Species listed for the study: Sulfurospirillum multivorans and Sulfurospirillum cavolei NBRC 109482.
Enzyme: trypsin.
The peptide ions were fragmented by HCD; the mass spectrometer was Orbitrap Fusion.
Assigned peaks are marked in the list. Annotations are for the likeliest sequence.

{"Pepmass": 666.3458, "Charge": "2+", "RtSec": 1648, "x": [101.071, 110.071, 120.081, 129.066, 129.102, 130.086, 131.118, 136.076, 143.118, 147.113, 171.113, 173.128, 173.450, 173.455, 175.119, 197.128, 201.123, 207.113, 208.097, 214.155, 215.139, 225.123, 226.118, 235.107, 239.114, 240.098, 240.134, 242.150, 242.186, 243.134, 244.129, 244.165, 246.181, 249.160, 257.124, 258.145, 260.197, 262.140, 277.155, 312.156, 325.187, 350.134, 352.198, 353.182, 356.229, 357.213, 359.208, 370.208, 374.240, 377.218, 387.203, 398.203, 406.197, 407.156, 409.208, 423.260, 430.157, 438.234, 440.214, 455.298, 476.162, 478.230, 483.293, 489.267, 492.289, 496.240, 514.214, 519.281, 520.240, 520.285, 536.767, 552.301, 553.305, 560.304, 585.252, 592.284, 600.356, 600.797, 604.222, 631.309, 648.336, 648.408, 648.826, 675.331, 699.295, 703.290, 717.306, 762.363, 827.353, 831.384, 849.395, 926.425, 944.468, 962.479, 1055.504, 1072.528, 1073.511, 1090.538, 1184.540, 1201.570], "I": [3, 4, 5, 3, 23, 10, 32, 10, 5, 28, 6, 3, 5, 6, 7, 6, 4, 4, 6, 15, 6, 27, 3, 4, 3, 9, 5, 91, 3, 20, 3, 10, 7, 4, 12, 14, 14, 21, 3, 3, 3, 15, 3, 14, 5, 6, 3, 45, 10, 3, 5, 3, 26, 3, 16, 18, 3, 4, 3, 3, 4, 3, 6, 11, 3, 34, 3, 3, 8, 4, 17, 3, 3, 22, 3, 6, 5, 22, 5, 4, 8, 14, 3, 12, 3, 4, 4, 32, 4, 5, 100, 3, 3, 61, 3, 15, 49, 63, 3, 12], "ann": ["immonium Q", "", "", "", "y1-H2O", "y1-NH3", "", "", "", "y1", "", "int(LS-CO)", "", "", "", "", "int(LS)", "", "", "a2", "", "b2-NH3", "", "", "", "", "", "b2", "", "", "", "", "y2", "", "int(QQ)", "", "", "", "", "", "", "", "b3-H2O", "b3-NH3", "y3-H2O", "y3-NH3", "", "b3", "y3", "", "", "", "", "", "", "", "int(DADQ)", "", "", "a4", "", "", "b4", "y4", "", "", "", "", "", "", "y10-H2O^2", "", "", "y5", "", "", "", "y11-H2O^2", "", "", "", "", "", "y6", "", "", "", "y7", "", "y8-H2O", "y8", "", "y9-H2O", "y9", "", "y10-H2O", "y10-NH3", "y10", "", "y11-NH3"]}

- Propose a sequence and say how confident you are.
  1. IQQLSSDADQVK: secure

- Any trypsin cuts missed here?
  No missed sites.

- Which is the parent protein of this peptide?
  Methyl-accepting chemotaxis protein (SMUL_2979, A0AA86E0P5, Sulfurospirillum multivorans), residues 532 to 543.

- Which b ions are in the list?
  b2, b3 and b4.

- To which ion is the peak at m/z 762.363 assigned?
  m/z 762.363 is assigned as y7, that is, the last 7 residues (SDADQVK), charge 1+.